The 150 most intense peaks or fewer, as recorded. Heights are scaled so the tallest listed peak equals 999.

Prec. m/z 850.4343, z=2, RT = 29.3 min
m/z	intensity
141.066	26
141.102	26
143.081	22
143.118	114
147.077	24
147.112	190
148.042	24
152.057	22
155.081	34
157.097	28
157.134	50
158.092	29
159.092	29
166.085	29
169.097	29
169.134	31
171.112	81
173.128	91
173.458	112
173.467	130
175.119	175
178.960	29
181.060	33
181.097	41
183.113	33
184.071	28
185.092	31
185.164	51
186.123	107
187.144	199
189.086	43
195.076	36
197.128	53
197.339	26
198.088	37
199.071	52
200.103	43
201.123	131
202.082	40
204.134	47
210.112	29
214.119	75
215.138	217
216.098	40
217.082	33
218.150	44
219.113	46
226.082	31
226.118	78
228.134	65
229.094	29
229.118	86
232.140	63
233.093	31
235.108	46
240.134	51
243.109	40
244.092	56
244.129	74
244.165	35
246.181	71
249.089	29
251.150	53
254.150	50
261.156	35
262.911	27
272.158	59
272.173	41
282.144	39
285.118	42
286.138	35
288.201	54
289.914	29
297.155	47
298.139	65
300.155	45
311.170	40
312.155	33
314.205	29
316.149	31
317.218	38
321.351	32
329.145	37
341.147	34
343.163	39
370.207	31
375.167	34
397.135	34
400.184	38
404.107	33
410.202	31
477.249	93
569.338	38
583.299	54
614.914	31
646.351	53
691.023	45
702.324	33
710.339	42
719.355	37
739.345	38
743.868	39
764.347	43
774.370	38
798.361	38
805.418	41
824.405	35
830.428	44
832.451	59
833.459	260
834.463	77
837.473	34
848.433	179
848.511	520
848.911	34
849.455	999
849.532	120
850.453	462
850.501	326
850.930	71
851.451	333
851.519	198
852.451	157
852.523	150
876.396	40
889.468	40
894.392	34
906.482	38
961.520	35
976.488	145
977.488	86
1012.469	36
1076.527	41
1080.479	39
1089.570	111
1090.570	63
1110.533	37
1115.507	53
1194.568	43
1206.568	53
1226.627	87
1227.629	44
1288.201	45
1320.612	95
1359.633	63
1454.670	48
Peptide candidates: {"IVTC[Carbamidomethyl]HLGNGASLC[Carbamidomethyl]AVK": "85%", "ITVC[Carbamidomethyl]HLGNGASLC[Carbamidomethyl]AVK": "5%"}
The peaks leave doubt about the order of one residue pair.
Molecular formula: C71H122N22O22S2 | Theoretical neutral mass: 1698.8545 Da | Precursor error: -0.3 ppm | Intensity explained: 10% | Bonds covered: 10 of 15 | Observed mass: 1698.854 Da | Order taken from the database: I1-T3, G7-N8, G9-S11
Fragment assignments for the leading candidate:
y(1)	147.112
a(2)	185.164
y(2)	246.181
b(3)	314.205
y(3)	317.218
y(4)	477.249
y(8)	805.418
y(10)	976.488
y(10) iso1	977.488
y(11)	1089.570
y(11) iso1	1090.570
b(11)	1110.533
y(12)	1226.627
y(12) iso1	1227.629

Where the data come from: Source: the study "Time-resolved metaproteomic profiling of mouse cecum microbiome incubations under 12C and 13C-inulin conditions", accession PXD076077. Cleavage enzyme: trypsin. Precursors were fragmented using HCD; instrument: Orbitrap Fusion.